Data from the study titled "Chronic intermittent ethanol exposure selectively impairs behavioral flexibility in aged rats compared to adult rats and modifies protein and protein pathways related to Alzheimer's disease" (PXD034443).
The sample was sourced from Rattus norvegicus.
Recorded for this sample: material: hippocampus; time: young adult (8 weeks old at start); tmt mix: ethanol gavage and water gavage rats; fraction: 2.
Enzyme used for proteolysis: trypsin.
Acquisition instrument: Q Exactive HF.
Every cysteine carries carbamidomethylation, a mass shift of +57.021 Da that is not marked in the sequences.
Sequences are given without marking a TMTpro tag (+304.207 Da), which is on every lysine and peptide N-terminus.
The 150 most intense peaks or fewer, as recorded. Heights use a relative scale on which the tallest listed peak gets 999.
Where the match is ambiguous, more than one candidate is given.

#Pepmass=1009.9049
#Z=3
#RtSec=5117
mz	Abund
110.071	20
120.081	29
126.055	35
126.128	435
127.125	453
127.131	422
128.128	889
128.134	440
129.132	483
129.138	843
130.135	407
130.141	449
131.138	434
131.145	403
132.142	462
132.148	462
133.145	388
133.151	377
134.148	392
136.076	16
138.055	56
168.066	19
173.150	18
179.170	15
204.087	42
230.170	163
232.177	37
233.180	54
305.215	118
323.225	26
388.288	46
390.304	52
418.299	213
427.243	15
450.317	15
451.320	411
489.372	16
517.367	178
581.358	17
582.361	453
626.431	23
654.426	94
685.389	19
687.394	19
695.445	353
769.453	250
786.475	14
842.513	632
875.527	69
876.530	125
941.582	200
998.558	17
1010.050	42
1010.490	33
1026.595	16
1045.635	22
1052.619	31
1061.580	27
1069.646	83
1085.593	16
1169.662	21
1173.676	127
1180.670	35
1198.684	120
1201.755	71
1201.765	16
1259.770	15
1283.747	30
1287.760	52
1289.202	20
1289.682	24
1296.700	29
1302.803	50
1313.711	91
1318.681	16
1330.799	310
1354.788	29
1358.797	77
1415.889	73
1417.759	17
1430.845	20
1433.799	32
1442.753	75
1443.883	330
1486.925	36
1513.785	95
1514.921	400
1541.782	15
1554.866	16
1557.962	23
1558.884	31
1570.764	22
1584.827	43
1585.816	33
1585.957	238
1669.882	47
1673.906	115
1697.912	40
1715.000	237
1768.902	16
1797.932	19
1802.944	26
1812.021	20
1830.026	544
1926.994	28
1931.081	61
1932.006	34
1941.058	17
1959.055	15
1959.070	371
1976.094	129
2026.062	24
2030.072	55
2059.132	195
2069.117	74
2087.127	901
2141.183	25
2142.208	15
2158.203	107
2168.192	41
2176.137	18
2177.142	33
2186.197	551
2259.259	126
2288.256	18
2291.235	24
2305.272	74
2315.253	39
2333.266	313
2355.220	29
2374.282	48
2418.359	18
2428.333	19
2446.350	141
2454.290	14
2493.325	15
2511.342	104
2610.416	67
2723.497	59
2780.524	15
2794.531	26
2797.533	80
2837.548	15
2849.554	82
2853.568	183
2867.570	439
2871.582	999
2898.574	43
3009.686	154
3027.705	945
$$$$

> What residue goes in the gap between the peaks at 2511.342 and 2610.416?
Measured gap 99.074 versus residue mass 99.068: a match to valine (V).

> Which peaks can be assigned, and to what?
451.320 → y1 +K
582.361 → y2 +M
695.445 → y3 +L
842.513 → y4 +F
941.582 → y5 +V
1069.646 → y6 +Q
1198.684 → y7 +E
1313.711 → y8 +D
1442.753 → y9 +E
1513.785 → y10 +A
1584.827 → y11 +A
1697.912 → y12 +L
2259.259 → y14 +KE
2374.282 → y15 +D
2511.342 → y16 +H
2610.416 → y17 +V
418.299 → b1 +L
517.367 → b2 +V
654.426 → b3 +H
769.453 → b4 +D
1201.755 → b5 +K
1330.799 → b6 +E
1443.883 → b7 +L
1514.921 → b8 +A
1585.957 → b9 +A
1715.000 → b10 +E
1830.026 → b11 +D
1959.070 → b12 +E
2087.127 → b13 +Q
2186.197 → b14 +V
2333.266 → b15 +F
2446.350 → b16 +L
1289.202 → b17^2+ +M
1052.619 → y6-17
1180.670 → y7-18
2493.325 → y16-18
1812.021 → b11-18
1941.058 → b12-18
2069.117 → b13-18
2168.192 → b14-18
2315.253 → b15-18
2428.333 → b16-18
390.304 → a1
489.372 → a2
626.431 → a3
1302.803 → a6
1415.889 → a7
1486.925 → a8
1557.962 → a9
1931.081 → a12
2059.132 → a13
2158.203 → a14
2305.272 → a15
2418.359 → a16
3027.705 → parent
110.071 → Imm-H
120.081 → Imm-F
305.215 → intact tag
126.128 → tag reporter
127.125 → tag reporter
127.131 → tag reporter
128.128 → tag reporter
128.134 → tag reporter
129.132 → tag reporter
129.138 → tag reporter
130.135 → tag reporter
130.141 → tag reporter
131.138 → tag reporter
131.145 → tag reporter
132.142 → tag reporter
132.148 → tag reporter
133.145 → tag reporter
133.151 → tag reporter
134.148 → tag reporter

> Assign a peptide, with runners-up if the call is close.
LVHDKELAAEDEQVFLMK (confidence 0.99)

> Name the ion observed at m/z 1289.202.
m/z 1289.202 is assigned as b17^2+, that is, the first 17 residues (LVHDKELAAEDEQVFLM), charge 2+.

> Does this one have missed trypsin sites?
n = 1; after K5.

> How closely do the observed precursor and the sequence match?
The theoretical m/z is 1009.9050, which gives an error of -0.1 ppm.